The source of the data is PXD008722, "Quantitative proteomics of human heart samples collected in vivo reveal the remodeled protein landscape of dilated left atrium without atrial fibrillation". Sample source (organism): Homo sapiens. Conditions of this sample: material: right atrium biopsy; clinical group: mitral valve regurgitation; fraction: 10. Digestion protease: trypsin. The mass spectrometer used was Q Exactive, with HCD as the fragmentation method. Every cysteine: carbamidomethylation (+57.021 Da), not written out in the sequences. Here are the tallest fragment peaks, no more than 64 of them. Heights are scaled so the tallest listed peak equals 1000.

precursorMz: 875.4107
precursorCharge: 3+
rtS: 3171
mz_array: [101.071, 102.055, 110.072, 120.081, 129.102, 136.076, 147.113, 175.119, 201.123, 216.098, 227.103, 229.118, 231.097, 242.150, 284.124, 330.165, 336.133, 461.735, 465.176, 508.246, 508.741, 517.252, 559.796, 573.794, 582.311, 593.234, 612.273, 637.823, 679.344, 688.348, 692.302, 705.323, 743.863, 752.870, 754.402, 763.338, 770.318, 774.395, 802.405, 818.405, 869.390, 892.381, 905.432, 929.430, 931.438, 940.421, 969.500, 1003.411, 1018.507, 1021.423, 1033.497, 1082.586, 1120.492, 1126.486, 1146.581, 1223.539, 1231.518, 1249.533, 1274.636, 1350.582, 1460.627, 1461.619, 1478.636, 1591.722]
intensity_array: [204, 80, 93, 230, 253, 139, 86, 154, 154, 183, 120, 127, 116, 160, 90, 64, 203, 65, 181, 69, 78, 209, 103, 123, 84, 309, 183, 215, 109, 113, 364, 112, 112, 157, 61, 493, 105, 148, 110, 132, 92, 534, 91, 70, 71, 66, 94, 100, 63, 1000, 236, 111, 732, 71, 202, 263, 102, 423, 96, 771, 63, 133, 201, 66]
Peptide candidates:
#1 KKM[+15.9949]DADLSQLQTEVEEAVQ[+0.9840]ECR: 0.90
Molecular formula: C106H178N30O43S2 | Mass error: -0.1 ppm | Explained intensity: 79% | Bond coverage: 15 of 21 | Protein: Myosin-7 (MYH7, P12883) | Location: 1728-1749 | Protein's organism: Homo sapiens | Precursor neutral mass: 2623.210 Da | Residues the ladder does not order: M3-D6, Q19-C21
Interpreted peaks: y1 = 175.119, y4 = 593.234, y5 = 692.302, y6 = 763.338, y7 = 892.381, y8 = 1021.423, y9 = 1120.492, y10 = 1249.533, y11 = 1350.582, y12 = 1478.636, y13 = 1591.722, b2^2 = 129.102, b6 = 705.323, b7 = 818.405, b8 = 905.432, b9 = 1033.497, b9^2 = 517.252, b10 = 1146.581, b10^2 = 573.794, b11 = 1274.636, b11^2 = 637.823, b12^2 = 688.348, b13^2 = 752.870, b14^2 = 802.405, b16^2 = 931.438, y8-18 = 1003.411, y10-18 = 1231.518, y12-18 = 1460.627, y12-17 = 1461.619, b9-64 = 969.500, b9-18^2 = 508.246, b9-17^2 = 508.741, b10-64 = 1082.586, b12-18^2 = 679.344, b13-18^2 = 743.863, internal LS = 201.123, internal SQ = 216.098, internal DL = 229.118, internal TE = 231.097, internal QL = 242.150, internal TEV = 330.165, Imm-Q = 101.071, Imm-E = 102.055